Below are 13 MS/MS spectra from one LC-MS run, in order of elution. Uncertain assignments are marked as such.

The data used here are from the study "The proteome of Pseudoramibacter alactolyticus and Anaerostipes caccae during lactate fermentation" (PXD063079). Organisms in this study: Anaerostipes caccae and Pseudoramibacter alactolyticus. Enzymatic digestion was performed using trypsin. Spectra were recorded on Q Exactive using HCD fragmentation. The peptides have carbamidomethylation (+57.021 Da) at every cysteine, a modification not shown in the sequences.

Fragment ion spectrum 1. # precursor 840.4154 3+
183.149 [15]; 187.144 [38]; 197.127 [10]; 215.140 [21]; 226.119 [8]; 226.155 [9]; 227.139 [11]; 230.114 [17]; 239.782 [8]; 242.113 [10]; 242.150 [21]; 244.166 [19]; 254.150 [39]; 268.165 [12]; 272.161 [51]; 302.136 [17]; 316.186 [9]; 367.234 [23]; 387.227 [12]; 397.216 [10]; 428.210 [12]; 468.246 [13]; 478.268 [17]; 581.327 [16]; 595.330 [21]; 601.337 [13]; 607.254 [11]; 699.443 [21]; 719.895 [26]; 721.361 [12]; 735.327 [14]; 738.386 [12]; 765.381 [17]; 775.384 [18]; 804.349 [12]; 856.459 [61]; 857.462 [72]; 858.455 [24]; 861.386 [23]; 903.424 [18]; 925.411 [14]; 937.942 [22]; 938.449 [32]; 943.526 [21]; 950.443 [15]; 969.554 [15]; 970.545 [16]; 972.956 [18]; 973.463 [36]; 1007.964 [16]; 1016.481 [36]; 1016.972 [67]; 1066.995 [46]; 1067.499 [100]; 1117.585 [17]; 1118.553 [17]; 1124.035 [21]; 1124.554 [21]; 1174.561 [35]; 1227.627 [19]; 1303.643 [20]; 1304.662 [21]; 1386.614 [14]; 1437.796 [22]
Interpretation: GITITSAATTCHWTLQENCKPK picked at isotope +2
How sure: 85%
Cleavages seen: 9 of 21
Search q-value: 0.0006
Precursor neutral mass: 2518.224 Da (M+2 peak)
Marked peaks: 226.155 (y2-H2O) | 227.139 (y2-NH3) | 230.114 (int SAA) | 244.166 (y2) | 254.150 (b3-H2O) | 272.161 (b3) | 316.186 (int TIT) | 367.234 (b4-H2O) | 775.384 (y6) | 903.424 (y7) | 972.956 (y16^2) | 973.463 (y16^2 isotope) | 1007.964 (y17-NH3^2) | 1016.481 (y17^2) | 1066.995 (y18^2) | 1067.499 (y18^2 isotope) | 1117.585 (y9) | 1303.643 (y10)

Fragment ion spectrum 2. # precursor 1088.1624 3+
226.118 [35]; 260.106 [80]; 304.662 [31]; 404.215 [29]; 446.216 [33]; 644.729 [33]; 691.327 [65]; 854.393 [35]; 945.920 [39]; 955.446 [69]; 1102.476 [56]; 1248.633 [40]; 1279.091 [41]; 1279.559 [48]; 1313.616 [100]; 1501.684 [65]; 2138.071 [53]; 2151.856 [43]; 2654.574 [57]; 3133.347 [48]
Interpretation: VCGTTSVIVSAHTSLCCDPIM(ox)TYGTEEQK picked at isotope +2
How sure: 60%
Precursor neutral mass: 3261.465 Da (M+2 peak)
Marked peaks: 260.106 (b2) | 404.215 (y3) | 691.327 (y6) | 854.393 (y7) | 955.446 (y8) | 1102.476 (y9)

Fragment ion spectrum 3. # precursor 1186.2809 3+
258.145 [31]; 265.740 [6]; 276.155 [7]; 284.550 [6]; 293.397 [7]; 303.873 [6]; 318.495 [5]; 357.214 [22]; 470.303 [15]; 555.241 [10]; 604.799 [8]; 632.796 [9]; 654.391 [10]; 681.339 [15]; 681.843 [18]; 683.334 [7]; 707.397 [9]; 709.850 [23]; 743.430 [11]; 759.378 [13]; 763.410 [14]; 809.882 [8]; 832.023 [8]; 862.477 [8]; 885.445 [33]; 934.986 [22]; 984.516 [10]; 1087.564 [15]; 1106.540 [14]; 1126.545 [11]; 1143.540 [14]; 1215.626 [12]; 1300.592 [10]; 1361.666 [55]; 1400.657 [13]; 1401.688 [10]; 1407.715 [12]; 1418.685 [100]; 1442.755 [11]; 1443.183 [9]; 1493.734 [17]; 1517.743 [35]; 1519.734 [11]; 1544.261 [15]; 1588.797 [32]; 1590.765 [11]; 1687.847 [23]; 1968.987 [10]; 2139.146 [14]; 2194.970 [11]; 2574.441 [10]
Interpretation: SGIVLTTASQEKPQEAEVVAVGPGTDEVKMEVEK picked at isotope +1
How sure: 90%
Cleavages seen: 16 of 33
Precursor neutral mass: 3555.821 Da (M+1 peak)
Marked peaks: 258.145 (b3) | 276.155 (y2) | 357.214 (b4) | 470.303 (b5) | 555.241 (int PQEAE) | 632.796 (y11^2) | 654.391 (b7-H2O) | 681.339 (y12^2) | 681.843 (y12^2 isotope) | 709.850 (y13^2) | 743.430 (b8) | 759.378 (y14^2) | 763.410 (y6) | 862.477 (y7) | 885.445 (b17^2) | 934.986 (b18^2) | 984.516 (b19^2) | 1087.564 (b11) | 1106.540 (y9) | 1361.666 (y12) | 1400.657 (y13-H2O) | 1418.685 (y13) | 1517.743 (y14) | 1588.797 (y15) | 1687.847 (y16) | 1968.987 (y19-H2O)

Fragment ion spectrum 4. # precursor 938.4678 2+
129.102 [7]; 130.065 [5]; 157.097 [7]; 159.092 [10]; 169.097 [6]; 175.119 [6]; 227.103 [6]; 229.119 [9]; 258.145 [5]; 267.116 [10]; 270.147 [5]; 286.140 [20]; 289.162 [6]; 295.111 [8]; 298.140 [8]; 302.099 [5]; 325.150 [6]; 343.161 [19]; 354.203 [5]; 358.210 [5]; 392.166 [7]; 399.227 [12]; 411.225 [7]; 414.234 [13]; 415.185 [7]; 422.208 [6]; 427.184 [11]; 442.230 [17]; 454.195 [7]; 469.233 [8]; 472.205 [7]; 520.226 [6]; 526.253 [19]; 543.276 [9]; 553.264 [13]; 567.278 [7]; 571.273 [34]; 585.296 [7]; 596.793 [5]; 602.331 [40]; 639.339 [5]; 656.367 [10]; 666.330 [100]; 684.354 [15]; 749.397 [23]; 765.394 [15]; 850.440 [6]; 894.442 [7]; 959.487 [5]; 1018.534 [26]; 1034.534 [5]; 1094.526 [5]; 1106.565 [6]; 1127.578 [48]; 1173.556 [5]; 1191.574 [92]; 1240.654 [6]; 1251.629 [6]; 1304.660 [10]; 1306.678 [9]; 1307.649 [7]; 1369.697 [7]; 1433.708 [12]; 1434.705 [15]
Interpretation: GDLGVEIPAEEVPFM(ox)QK picked at isotope +1
How sure: 99%
Cleavages seen: 10 of 16
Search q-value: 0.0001
Precursor neutral mass: 1874.921 Da (M+1 peak)
Marked peaks: 129.102 (y1-H2O) | 157.097 (int GV) | 169.097 (int PA) | 229.119 (int DL) | 258.145 (a3) | 267.116 (int FM(ox)-CO) | 286.140 (b3) | 295.111 (int FM(ox)) | 298.140 (int PAE) | 325.150 (b4-H2O) | 343.161 (b4) | 358.210 (y3-CH4SO) | 392.166 (int PFM(ox)) | 399.227 (int LGVE) | 411.225 (int EIPA) | 414.234 (a5) | 422.208 (y3) | 427.184 (int PAEE) | 442.230 (b5) | 520.226 (int PFM(ox)Q) | 526.253 (int PAEEV) | 543.276 (a6) | 553.264 (b6-H2O) | 571.273 (b6) | 602.331 (y5-CH4SO) | 656.367 (a7) | 666.330 (y5) | 684.354 (b7) | 765.394 (y6) | 894.442 (y7) | 959.487 (y8-CH4SO) | 1094.526 (y9) | 1127.578 (y10-CH4SO) | 1173.556 (y10-H2O) | 1191.574 (y10) | 1240.654 (y11-CH4SO) | 1304.660 (y11) | 1369.697 (y12-CH4SO) | 1433.708 (y12) | 1434.705 (y12 isotope)

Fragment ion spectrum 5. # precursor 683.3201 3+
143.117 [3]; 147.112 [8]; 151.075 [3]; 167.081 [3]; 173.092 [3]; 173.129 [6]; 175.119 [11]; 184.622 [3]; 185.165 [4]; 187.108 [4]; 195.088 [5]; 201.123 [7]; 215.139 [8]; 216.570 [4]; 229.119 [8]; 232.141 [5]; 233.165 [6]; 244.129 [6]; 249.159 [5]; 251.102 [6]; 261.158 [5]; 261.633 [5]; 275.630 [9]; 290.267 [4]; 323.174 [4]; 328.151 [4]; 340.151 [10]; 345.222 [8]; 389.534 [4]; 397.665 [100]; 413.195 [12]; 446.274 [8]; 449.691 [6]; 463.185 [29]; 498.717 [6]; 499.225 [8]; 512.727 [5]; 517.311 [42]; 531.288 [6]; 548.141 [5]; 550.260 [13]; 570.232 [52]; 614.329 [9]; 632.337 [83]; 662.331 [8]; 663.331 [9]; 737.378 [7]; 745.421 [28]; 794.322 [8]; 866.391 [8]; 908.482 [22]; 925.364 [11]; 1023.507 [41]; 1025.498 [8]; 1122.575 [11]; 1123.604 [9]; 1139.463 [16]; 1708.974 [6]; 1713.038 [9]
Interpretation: HGFAHEDMVDYIDATIGR picked at isotope +1
How sure: 99%
Cleavages seen: 15 of 17
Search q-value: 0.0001
Precursor neutral mass: 2046.938 Da (M+1 peak)
Marked peaks: 173.092 (int AT) | 175.119 (y1) | 195.088 (b2) | 201.123 (int ID-CO) | 215.139 (int TI) | 229.119 (int ID) | 232.141 (y2) | 275.630 (b5^2) | 340.151 (b6^2) | 345.222 (y3) | 397.665 (b7^2) | 413.195 (b4) | 446.274 (y4) | 463.185 (b8^2) | 512.727 (b9^2) | 517.311 (y5) | 550.260 (b5) | 570.232 (b10^2) | 614.329 (y6-H2O) | 632.337 (y6) | 745.421 (y7) | 794.322 (b7) | 908.482 (y8) | 925.364 (b8) | 1023.507 (y9) | 1122.575 (y10) | 1139.463 (b10)

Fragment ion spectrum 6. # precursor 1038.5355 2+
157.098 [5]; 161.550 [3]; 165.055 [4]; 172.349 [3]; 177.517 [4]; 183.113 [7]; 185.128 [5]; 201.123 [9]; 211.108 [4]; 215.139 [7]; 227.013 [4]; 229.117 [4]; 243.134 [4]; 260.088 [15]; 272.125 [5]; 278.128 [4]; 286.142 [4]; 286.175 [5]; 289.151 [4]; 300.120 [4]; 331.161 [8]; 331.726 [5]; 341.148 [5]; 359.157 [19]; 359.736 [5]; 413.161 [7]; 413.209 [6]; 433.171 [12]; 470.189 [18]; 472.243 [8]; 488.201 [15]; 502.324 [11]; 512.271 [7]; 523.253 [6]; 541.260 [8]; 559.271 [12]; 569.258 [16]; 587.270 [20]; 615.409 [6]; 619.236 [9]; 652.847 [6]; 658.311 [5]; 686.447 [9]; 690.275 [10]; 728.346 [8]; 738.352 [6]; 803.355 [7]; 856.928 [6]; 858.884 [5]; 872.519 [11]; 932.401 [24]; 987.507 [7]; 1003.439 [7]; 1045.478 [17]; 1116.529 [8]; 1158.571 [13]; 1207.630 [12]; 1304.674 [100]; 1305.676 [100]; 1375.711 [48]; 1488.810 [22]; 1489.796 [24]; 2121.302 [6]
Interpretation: EVSDGVIAPGYDADALEILK picked at isotope +1
How sure: 99%
Cleavages seen: 10 of 19
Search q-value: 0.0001
Precursor neutral mass: 2075.056 Da (M+1 peak)
Marked peaks: 157.098 (int GV) | 185.128 (int IA) | 201.123 (a2) | 211.108 (b2-H2O) | 215.139 (int LE-CO) | 229.117 (b2) | 243.134 (int LE) | 260.088 (int SDG) | 272.125 (int DGV) | 359.157 (int VSDG) | 413.161 (b4-H2O) | 433.171 (int PGYD) | 470.189 (b5-H2O) | 488.201 (b5) | 502.324 (y4) | 559.271 (a6) | 569.258 (b6-H2O) | 587.270 (b6) | 615.409 (y5) | 619.236 (int PGYDAD) | 652.847 (y12^2) | 686.447 (y6) | 872.519 (y8) | 1207.630 (y11) | 1304.674 (y12) | 1305.676 (y12 isotope) | 1375.711 (y13) | 1488.810 (y14)

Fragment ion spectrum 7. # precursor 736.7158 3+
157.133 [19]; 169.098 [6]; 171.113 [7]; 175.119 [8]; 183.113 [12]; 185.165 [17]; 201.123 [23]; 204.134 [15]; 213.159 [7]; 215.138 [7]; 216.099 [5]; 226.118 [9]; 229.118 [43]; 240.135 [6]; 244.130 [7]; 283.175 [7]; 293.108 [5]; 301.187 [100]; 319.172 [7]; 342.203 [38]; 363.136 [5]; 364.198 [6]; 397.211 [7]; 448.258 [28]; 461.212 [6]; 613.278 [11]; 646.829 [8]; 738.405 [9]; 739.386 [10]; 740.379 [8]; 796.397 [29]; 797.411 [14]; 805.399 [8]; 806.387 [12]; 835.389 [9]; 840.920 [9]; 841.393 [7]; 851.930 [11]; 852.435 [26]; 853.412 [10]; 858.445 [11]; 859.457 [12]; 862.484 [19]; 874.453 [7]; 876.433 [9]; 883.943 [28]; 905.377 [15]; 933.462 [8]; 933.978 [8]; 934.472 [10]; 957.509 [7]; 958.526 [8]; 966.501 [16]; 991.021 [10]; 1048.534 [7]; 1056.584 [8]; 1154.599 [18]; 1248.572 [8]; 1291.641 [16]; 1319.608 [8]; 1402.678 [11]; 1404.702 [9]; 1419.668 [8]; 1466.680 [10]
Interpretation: LDLVSAGM(ox)IHYEPFGIFPGK picked at isotope +1
How sure: 90%
Cleavages seen: 9 of 19
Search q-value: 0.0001
Precursor neutral mass: 2207.126 Da (M+1 peak)
Marked peaks: 171.113 (int GI) | 185.165 (int LV-CO) | 201.123 (a2) | 204.134 (y2) | 213.159 (int LV) | 216.099 (int SAG) | 229.118 (b2) | 283.175 (y3-H2O) | 301.187 (y3) | 342.203 (b3) | 363.136 (int SAGM(ox)) | 448.258 (y4) | 796.397 (y14-NH3^2) | 851.930 (y16-CH4SO^2) | 852.435 (y16-CH4SO^2 isotope) | 862.484 (y8) | 883.943 (y16^2) | 933.462 (y17^2) | 1154.599 (y10) | 1291.641 (y11)

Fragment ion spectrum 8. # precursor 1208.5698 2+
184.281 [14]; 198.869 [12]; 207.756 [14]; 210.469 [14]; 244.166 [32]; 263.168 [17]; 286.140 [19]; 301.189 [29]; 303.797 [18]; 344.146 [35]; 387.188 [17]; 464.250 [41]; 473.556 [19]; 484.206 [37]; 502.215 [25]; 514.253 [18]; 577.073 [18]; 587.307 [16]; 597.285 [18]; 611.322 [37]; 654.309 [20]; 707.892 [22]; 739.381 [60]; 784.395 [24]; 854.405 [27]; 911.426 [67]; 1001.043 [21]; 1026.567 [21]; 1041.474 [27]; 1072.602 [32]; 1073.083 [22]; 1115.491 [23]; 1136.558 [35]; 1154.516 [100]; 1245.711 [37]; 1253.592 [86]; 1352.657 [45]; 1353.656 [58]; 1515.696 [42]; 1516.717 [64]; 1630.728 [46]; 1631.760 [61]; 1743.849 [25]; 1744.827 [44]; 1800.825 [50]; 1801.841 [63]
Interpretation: SALDDLGLDYVVNEGDGAFYGPK picked at isotope +1
How sure: 99%
Cleavages seen: 16 of 22
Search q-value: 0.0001
Precursor neutral mass: 2415.125 Da (M+1 peak)
Marked peaks: 244.166 (y2) | 286.140 (int DLG) | 301.189 (y3) | 344.146 (int LDD) | 387.188 (b4) | 464.250 (y4) | 484.206 (b5-H2O) | 502.215 (b5) | 597.285 (b6-H2O) | 611.322 (y5) | 654.309 (b7-H2O) | 739.381 (y7) | 854.405 (y8) | 911.426 (y9) | 1154.516 (y11) | 1253.592 (y12) | 1352.657 (y13) | 1353.656 (y13 isotope) | 1515.696 (y14) | 1630.728 (y15) | 1743.849 (y16) | 1800.825 (y17) | 1801.841 (y17 isotope)

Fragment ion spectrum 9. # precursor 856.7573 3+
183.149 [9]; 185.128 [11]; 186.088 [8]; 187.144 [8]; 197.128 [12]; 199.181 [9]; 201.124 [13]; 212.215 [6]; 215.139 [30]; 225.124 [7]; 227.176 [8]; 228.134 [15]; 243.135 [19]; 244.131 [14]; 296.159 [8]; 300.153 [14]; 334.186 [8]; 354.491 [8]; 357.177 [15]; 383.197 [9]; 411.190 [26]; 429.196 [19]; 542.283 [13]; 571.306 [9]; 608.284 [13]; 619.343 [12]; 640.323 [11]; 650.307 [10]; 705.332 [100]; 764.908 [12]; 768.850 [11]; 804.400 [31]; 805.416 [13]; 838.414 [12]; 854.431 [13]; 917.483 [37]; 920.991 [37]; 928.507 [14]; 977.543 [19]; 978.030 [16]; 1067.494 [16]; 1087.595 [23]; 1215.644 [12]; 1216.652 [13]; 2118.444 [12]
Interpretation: VSSYNVDEMLGGVQGIIVPGGFGDR picked at isotope +2
How sure: 55%
Other contenders: VSSYNVDEMLGGVQ(deam)GIIVPGGFGDR picked at isotope +1 - 15%; VSSYN(deam)VDEMLGGVQGIIVPGGFGDR picked at isotope +1 - 15%
The extra dalton could be deamidation or an isotope peak.
Precursor neutral mass: 2567.250 Da (M+2 peak)
Marked peaks for the leading candidate: 228.134 (int LGG) | 608.284 (y6) | 650.307 (b6) | 705.332 (y7) | 804.400 (y8) | 917.483 (y9) | 1087.595 (y11) | 1215.644 (y12) | 1216.652 (y12 isotope)

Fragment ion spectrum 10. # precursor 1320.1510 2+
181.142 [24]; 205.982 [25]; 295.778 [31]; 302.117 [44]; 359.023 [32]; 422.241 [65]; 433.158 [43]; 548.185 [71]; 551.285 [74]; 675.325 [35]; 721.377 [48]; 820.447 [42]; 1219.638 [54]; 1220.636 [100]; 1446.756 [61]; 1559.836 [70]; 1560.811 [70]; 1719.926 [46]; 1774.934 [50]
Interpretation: VSMP(ox)GMMDTILNLGLNDVAVEGFAK picked at isotope +1
How sure: 35%
Other contenders: VSMPGMM(ox)DTILNLGLNDVAVEGFAK picked at isotope +1 - 25%; VSMPGM(ox)MDTILNLGLNDVAVEGFAK picked at isotope +1 - 20%; VSM(ox)PGMMDTILNLGLNDVAVEGFAK picked at isotope +1 - 10%
The site of the modification is ambiguous.
Precursor neutral mass: 2638.287 Da (M+1 peak)
Marked peaks for the leading candidate: 302.117 (int MP(ox)G) | 422.241 (y4) | 433.158 (int MP(ox)GM) | 548.185 (int P(ox)GMMD) | 551.285 (y5) | 721.377 (y7) | 820.447 (y8) | 1219.638 (y12) | 1220.636 (y12 isotope) | 1446.756 (y14) | 1559.836 (y15)

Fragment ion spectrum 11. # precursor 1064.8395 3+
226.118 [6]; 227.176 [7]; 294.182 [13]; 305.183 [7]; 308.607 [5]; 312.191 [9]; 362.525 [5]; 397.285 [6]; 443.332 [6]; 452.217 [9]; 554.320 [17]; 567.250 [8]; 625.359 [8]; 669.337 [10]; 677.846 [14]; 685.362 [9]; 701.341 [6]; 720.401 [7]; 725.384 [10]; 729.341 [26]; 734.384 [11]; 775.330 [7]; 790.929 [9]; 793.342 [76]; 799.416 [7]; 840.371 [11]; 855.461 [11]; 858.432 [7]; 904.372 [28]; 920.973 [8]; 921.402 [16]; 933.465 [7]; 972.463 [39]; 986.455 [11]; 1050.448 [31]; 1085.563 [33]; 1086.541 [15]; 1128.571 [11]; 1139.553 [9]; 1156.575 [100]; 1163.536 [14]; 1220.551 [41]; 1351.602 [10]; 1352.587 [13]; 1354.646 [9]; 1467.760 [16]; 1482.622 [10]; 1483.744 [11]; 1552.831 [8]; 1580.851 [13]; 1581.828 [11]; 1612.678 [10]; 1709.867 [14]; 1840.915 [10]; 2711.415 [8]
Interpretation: LREGGCLADIAPTLIEMMGLEQPEDM(ox)TGK picked at isotope +1
How sure: 99%
Cleavages seen: 15 of 28
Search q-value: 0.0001
Precursor neutral mass: 3191.497 Da (M+1 peak)
Marked peaks: 226.118 (int QP) | 227.176 (int LI) | 294.182 (int PTL-H2O) | 305.183 (y3) | 312.191 (int PTL) | 452.217 (y4) | 554.320 (int PTLIE) | 567.250 (y5) | 669.337 (b13-NH3^2) | 677.846 (b13^2) | 685.362 (int PTLIEM) | 725.384 (b14-H2O^2) | 729.341 (y7-CH4SO) | 734.384 (b14^2) | 775.330 (y7-H2O) | 790.929 (b15^2) | 793.342 (y7) | 855.461 (b16^2) | 904.372 (y8-NH3) | 920.973 (b17^2) | 921.402 (y8) | 972.463 (b9) | 1050.448 (y9) | 1139.553 (b11-NH3) | 1156.575 (b11) | 1163.536 (y10) | 1220.551 (y11) | 1351.602 (y12) | 1467.760 (b14) | 1482.622 (y13) | 1580.851 (b15) | 1709.867 (b16) | 1840.915 (b17)

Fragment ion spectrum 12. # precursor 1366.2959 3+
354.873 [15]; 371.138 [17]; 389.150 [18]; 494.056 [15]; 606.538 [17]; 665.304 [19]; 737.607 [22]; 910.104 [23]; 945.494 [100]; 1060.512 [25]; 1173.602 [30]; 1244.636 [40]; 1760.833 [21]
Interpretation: EMQYLYTDGELFHFMDPETFDQIALDPDTIGDSLK picked at isotope +2
How sure: 60%
Precursor neutral mass: 4095.866 Da (M+2 peak)
Marked peaks: 371.138 (b3-H2O) | 389.150 (b3) | 665.304 (b5) | 945.494 (y9) | 1060.512 (y10) | 1173.602 (y11) | 1244.636 (y12)

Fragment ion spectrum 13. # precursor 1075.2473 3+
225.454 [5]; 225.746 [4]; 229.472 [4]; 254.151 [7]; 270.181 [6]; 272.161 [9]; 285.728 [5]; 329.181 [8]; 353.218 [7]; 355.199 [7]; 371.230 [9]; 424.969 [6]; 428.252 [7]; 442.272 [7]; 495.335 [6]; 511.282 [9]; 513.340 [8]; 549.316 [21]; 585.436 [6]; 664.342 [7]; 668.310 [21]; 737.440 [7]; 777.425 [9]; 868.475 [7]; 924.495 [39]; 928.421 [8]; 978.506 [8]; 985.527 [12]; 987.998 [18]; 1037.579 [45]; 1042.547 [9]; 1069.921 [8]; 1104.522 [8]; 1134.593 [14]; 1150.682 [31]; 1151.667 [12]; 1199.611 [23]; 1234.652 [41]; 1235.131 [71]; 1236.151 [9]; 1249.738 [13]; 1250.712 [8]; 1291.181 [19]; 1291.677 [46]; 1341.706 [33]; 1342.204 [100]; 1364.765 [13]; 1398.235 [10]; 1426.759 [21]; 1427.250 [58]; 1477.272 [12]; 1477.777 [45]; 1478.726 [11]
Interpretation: VGLTGLTIAENFRDEGGKDVLLFIDNIFR picked at isotope +1
How sure: 90%
Other contenders: VGLTGLTIAEN(deam)FRDEGGKDVLLFIDNIFR - 5%
The extra dalton could be deamidation or an isotope peak.
Cleavages seen: 16 of 28
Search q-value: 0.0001
Precursor neutral mass: 3222.720 Da (M+1 peak)
Marked peaks for the leading candidate: 254.151 (int GLT-H2O) | 270.181 (b3) | 272.161 (int GLT) | 329.181 (int GLTG) | 353.218 (b4-H2O) | 371.230 (b4) | 428.252 (b5) | 549.316 (y4) | 664.342 (y5) | 777.425 (y6) | 868.475 (y15^2) | 924.495 (y7) | 978.506 (b19-H2O^2) | 1037.579 (y8) | 1134.593 (y19^2) | 1150.682 (y9) | 1234.652 (y21^2) | 1249.738 (y10) | 1291.181 (y22^2) | 1291.677 (y22^2 isotope) | 1341.706 (y23^2) | 1342.204 (y23^2 isotope) | 1364.765 (y11) | 1398.235 (y24^2) | 1426.759 (y25^2) | 1427.250 (y25^2 isotope) | 1477.272 (y26^2) | 1477.777 (y26^2 isotope)